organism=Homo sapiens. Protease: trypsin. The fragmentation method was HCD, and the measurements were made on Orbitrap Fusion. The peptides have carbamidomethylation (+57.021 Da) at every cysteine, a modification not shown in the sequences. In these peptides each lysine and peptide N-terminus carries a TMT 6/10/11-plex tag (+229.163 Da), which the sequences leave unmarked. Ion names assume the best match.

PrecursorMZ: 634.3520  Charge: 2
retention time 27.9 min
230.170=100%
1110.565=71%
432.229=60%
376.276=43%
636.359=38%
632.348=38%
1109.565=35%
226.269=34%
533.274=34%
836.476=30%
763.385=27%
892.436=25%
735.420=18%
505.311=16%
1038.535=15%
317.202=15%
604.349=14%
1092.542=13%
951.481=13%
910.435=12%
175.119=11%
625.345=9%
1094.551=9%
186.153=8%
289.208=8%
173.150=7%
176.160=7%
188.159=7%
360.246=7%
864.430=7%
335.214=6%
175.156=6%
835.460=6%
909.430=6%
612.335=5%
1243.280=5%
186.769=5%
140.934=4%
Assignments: 376.276 (y1) | 636.359 (y3) | 735.420 (y4) | 836.476 (y5) | 317.202 (b1) | 432.229 (b2) | 533.274 (b3) | 632.348 (b4) | 763.385 (b5) | 892.436 (b6) | 289.208 (a1) | 604.349 (a4) | 864.430 (a6) | 625.345 (parent-H2O²⁺) | 230.170 (cleaved tag)
Plausible peptides:
1. SDTVMEK: high
Monoisotopic mass: 1266.6895 Da; Matched intensity: 60%; Cleavages seen: 6 of 6; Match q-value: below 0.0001; From protein: Abasic site processing protein HMCES (HMCES, Q96FZ2); Residues: 99-105